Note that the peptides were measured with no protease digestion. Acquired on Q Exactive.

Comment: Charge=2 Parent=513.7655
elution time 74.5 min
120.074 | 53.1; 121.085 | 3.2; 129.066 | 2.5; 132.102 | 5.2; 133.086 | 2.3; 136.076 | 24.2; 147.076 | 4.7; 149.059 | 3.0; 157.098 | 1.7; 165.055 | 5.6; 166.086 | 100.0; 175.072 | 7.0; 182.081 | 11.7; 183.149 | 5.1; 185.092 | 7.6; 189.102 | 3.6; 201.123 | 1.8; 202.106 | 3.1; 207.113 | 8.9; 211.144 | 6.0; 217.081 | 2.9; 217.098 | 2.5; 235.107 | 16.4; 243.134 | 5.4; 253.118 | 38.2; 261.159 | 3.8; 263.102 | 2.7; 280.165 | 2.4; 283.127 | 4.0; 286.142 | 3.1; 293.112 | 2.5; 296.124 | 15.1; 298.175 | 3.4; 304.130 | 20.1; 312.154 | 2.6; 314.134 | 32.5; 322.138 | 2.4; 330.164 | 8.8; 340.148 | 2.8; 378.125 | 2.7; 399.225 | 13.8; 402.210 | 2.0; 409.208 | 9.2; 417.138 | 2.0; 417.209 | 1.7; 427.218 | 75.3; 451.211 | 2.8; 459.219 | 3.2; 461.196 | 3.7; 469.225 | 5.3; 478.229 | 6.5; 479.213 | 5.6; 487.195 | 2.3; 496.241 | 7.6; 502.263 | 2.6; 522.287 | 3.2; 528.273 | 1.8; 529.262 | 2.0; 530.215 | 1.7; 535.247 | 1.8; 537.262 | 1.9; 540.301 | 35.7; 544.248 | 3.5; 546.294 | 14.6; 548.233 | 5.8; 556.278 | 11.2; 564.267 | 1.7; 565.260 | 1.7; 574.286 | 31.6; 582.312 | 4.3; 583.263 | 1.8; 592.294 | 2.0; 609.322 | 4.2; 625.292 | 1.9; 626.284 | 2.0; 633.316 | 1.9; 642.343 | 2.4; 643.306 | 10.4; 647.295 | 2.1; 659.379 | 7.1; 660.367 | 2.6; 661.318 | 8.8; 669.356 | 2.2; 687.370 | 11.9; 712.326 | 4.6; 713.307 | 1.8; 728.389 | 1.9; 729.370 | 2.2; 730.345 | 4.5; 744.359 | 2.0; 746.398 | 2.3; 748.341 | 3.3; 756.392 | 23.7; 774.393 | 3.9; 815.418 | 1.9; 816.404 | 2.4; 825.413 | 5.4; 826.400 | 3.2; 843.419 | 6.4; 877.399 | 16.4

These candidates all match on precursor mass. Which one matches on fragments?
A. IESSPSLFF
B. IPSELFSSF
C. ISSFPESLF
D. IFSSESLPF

B, peptide IPSELFSSF.

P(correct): 99%
Identified fragments: int(SS-CO) (147.076) | int(PS-CO) (157.098) | y1 (166.086) | int(SS) (175.072) | a2 (183.149) | int(PS) (185.092) | b2 (211.144) | int(SE) (217.081) | y2-H2O (235.107) | int(EL) (243.134) | y2 (253.118) | int(LF) (261.159) | b3-H2O (280.165) | int(PSE-H2O) (296.124) | b3 (298.175) | int(SEL-H2O) (312.154) | int(PSE) (314.134) | y3-H2O (322.138) | int(SEL) (330.164) | y3 (340.148) | a4 (399.225) | b4-H2O (409.208) | b4 (427.218) | b5-H2O (522.287) | b5 (540.301) | int(PSELF) (574.286) | a6 (659.379) | int(PSELFS) (661.318) | b6-H2O (669.356) | b6 (687.370) | b7-H2O (756.392) | b8-H2O (843.419)